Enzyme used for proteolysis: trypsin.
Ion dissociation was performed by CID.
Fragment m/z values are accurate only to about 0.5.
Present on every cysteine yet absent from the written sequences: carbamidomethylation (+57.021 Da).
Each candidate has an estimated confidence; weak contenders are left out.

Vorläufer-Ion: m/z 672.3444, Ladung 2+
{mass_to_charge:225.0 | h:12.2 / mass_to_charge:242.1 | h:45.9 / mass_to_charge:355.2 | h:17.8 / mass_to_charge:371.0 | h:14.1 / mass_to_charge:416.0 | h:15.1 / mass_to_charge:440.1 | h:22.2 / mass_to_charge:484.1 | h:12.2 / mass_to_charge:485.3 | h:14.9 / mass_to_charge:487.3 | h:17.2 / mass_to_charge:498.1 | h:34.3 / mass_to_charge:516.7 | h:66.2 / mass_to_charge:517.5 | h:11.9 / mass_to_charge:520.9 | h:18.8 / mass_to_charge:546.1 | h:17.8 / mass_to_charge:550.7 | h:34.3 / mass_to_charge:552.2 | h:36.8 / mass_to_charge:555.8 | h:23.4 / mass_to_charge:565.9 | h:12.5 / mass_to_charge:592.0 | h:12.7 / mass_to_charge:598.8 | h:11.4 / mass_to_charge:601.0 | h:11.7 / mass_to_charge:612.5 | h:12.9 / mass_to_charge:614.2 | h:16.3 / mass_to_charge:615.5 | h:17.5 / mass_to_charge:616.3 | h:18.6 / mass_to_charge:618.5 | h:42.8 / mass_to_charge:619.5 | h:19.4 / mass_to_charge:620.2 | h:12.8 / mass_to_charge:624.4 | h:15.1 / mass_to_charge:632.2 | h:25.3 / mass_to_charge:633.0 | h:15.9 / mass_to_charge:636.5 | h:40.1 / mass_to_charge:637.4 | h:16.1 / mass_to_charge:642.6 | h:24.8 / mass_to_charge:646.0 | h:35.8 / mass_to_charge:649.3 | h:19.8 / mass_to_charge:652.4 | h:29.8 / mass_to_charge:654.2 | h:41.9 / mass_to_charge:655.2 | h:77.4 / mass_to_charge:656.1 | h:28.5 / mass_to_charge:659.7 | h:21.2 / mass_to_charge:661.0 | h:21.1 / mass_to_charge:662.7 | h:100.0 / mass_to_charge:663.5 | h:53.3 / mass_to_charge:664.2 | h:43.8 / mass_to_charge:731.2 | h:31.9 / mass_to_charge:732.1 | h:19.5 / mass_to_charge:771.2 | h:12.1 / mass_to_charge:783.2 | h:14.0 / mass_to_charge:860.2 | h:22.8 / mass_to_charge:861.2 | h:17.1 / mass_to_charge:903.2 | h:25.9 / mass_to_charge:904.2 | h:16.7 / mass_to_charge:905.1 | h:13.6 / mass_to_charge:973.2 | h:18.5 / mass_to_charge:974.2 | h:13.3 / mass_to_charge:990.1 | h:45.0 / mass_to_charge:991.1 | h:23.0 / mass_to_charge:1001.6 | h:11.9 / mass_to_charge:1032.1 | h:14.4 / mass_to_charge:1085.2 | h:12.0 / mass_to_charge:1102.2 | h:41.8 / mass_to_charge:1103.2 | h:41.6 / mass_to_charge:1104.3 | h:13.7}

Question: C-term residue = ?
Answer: R, that is, arginine.

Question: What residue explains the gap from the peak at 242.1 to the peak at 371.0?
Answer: The interval measures 128.9 and matches glutamate (E), residue mass 129.0.

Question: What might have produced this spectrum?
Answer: LQELEDEAGALR (high)

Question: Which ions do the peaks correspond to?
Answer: b2-NH3 at 225.0, b2 at 242.1, b3 at 371.0, y4 at 416.0, b4 at 484.1, y5 or y9²⁺ at 487.3, y6 at 616.3, y7 at 731.2, y7+i at 732.1, y8 at 860.2, y9 at 973.2, y9+i at 974.2, y10 at 1102.2

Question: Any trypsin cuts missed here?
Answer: Zero.

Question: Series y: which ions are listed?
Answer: y4, y6, y7, y8, y9 and y10.

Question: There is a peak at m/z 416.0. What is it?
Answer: That peak, m/z 416.0, is y4: the last 4 residues (GALR), charge 1+.

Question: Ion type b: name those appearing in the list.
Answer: b2, b3 and b4.